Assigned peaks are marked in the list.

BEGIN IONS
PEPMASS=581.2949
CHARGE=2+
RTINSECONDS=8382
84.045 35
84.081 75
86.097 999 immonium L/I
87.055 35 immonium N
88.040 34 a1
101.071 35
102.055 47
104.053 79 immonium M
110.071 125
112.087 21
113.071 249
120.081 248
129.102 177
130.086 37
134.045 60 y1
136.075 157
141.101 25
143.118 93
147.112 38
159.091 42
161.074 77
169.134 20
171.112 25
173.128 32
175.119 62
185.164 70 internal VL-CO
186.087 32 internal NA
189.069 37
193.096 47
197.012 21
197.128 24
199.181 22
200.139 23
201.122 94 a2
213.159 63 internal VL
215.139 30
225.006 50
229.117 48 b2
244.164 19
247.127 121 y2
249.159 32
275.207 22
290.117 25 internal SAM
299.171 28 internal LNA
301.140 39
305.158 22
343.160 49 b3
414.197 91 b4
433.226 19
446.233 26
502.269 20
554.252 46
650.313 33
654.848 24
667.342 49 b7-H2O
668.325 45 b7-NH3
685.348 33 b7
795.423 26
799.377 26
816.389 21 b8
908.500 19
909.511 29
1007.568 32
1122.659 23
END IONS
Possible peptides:
#1 DLNALSAMVLD (99%)
Mods: none; Matched intensity: 46%; Bond coverage: 7 of 10; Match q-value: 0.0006; Organism: Homo sapiens; Residues whose order the peaks leave open: D1-L2, L5-A7

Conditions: The study's record names Homo sapiens and Mus musculus. For digestion, trypsin was used. Instrument of acquisition: Q Exactive.